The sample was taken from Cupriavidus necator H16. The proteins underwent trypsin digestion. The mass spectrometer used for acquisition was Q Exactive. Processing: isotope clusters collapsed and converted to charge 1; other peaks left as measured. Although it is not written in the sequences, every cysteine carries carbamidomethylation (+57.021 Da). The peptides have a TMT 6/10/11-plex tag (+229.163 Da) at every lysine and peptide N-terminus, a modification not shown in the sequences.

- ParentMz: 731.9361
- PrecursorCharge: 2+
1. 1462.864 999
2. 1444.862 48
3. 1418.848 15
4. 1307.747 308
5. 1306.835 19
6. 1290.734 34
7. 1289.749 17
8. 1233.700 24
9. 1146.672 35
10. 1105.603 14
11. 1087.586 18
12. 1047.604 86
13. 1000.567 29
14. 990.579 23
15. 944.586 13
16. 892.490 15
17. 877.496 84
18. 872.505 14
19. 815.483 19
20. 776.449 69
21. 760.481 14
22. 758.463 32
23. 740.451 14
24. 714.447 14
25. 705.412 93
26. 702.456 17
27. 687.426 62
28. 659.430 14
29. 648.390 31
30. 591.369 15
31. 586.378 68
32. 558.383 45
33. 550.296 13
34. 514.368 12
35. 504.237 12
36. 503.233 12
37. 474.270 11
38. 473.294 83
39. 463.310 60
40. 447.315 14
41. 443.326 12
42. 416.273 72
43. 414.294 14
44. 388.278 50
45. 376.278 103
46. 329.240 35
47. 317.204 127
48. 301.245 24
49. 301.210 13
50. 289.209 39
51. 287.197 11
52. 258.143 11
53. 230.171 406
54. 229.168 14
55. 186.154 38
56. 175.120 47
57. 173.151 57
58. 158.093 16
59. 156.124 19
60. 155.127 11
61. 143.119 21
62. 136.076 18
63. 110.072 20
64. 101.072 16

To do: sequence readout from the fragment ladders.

The precursor's neutral mass is 1461.858 Da, given m/z 731.9361 and charge 2+.

y ions: C-terminus first, starting mass water plus a proton (19.018):
y1 376.278: +357.260 = K(+229.16)
y2 463.310: +87.032 = S
y3 591.369: +128.059 = Q
y4 648.390: +57.021 = G
y5 705.412: +57.022 = G
y6 776.449: +71.037 = A
y7 877.496: +101.047 = T
y8 990.579: +113.083 = L/I
y9 1047.604: +57.025 = G
y10 1146.672: +99.068 = V
The gap from the last y ion to the whole peptide (MH+) is 316.19, which corresponds to S with the terminal +229.16

b ions read from the N-terminal end; the starting point is a proton (1.007):
b1 317.204: +316.197 = S with the terminal +229.16
b2 416.273: +99.069 = V
b3 473.294: +57.021 = G
b4 586.378: +113.084 = L/I
b5 687.426: +101.048 = T
b6 758.463: +71.037 = A
b7 815.483: +57.020 = G
b8 872.505: +57.022 = G
b9 1000.567: +128.062 = Q
Mass difference, last b ion to MH+ minus H2O: 444.29 = possibly K(+229.16) + S (order not shown)

Match = SVGLTAGGQSK, mass (calc.) = 1461.856 Da. The ladders do not distinguish L from I.

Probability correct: 99%
Interpreted peaks: Imm-Q 101.072; tag ion 230.171; a1 289.209; b1 317.204; y1 376.278; a2 388.278; b2 416.273; y2 463.310; b3 473.294; a4 558.383; b4 586.378; y3 591.369; y4 648.390; a5 659.430; b5 687.426; y5 705.412; b6-H2O 740.451; b6 758.463; y6 776.449; b7 815.483; b8 872.505; y7 877.496; y8 990.579; b9 1000.567; y9 1047.604; y10 1146.672; precursor 1462.864